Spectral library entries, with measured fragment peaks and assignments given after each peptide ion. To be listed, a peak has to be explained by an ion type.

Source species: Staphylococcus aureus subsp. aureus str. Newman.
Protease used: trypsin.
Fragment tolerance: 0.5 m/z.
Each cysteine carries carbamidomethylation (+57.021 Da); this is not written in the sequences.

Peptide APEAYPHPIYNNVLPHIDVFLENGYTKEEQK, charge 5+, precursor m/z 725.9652
picco 1024.31 int. 100 <y17++>
picco 683.37 int. 72 <y17+++>
picco 548.97 int. 19 <y9++>
picco 762.53 int. 16 <y6>
picco 766.46 int. 13 <b7>
Posterior probability: 0.99